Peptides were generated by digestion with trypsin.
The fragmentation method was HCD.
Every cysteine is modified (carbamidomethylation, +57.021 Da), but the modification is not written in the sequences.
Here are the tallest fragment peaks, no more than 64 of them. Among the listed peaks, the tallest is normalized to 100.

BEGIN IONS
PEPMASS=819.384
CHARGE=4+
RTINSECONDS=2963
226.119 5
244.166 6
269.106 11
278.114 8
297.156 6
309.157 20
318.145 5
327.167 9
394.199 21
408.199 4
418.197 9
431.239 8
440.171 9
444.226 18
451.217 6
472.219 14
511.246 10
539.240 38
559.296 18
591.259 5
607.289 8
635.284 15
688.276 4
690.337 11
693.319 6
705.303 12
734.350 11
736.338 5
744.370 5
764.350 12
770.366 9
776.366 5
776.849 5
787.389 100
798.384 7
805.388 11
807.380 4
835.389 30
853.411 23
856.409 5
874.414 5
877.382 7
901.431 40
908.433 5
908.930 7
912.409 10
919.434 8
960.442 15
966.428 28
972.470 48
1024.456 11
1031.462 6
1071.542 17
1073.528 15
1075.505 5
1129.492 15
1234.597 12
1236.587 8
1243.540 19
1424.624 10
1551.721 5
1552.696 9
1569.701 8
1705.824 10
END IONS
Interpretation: MHGNVPGAAMYNPTQPGPGYYVANPMQQQR - 99%
Modifications: none
Calculated monoisotopic mass: 3273.4906 Da
Share of listed intensity explained: 78%
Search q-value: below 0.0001
Measured neutral mass: 3273.507 Da
Annotation:
| m/z | ion |
|---|---|
| 431.239 | y3 |
| 559.296 | y4 |
| 690.337 | y5 |
| 787.389 | y6 |
| 394.199 | y6++ |
| 901.431 | y7 |
| 451.217 | y7++ |
| 972.470 | y8 |
| 1071.542 | y9 |
| 1234.597 | y10 |
| 1551.721 | y13 |
| 776.366 | y13++ |
| 1705.824 | y15 |
| 853.411 | y15++ |
| 1073.528 | y19++ |
| 269.106 | b2 |
| 440.171 | b4 |
| 539.240 | b5 |
| 693.319 | b7 |
| 764.350 | b8 |
| 835.389 | b9 |
| 418.197 | b9++ |
| 966.428 | b10 |
| 1129.492 | b11 |
| 1243.540 | b12 |
| 1569.701 | b15 |
| 770.366 | y6-NH3 |
| 908.930 | y16-NH3++ |
| 1424.624 | b14-NH3 |
| 776.849 | b15-NH3++ |
| 511.246 | a5 |
| 226.119 | internal QP |
| 278.114 | internal YN |
| 297.156 | internal PGAA |
| 309.157 | internal PGPG |
| 318.145 | internal PGY |
| 327.167 | internal PTQ |
| 408.199 | internal HGNV |
| 472.219 | internal PGPGY |
| 591.259 | internal PGAAMY |
| 635.284 | internal PGPGYY |